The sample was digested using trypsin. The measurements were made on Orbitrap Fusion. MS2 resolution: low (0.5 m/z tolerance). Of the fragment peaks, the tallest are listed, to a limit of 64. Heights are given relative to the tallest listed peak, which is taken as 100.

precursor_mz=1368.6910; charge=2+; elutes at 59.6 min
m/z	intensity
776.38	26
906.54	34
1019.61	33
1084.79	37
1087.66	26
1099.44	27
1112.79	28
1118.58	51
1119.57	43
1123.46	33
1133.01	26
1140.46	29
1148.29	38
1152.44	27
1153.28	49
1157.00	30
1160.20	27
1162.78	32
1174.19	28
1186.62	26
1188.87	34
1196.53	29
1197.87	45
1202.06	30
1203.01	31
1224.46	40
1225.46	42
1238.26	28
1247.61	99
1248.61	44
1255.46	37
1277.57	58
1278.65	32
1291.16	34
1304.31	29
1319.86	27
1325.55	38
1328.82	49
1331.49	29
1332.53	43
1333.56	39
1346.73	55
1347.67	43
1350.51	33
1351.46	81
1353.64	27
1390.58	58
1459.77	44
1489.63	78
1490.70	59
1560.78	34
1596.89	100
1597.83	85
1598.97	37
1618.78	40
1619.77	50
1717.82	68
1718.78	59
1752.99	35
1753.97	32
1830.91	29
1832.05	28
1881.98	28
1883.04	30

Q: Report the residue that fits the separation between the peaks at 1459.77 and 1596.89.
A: Between the peaks lies a gap of 137.12, matching histidine (H), for which the residue mass is 137.06.

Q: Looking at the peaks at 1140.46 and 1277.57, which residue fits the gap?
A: The distance between the peaks is 137.11, which fits the residue mass of histidine (H), 137.06.

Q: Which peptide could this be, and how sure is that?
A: {"VQYTAYEEGVHLVEVLYDDVAVPK": 0.99}

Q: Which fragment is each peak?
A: [(906.54, "y8"), (1019.61, "y9"), (1087.66, "y19 2+"), (1112.79, "b19 2+"), (1118.58, "y10"), (1119.57, "y10 M+1"), (1123.46, "b10-NH3 or y20 2+"), (1140.46, "b10"), (1238.26, "b22-H2O 2+"), (1247.61, "y11"), (1248.61, "y11 M+1"), (1277.57, "b11"), (1278.65, "b11 M+1"), (1346.73, "y12"), (1347.67, "y12 M+1"), (1390.58, "b12"), (1459.77, "y13"), (1489.63, "b13"), (1490.70, "b13 M+1"), (1596.89, "y14"), (1597.83, "y14 M+1"), (1618.78, "b14"), (1619.77, "b14 M+1"), (1717.82, "b15"), (1718.78, "b15 M+1"), (1752.99, "y16"), (1753.97, "y16 M+1"), (1830.91, "b16"), (1832.05, "b16 M+1"), (1881.98, "y17"), (1883.04, "y17 M+1")]

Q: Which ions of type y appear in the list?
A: y8, y9, y10, y11, y12, y13, y14, y16, y17 and y19.

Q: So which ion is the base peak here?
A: Identity of m/z 1596.89: y14 - the last 14 residues (HLVEVLYDDVAVPK), charge 1+.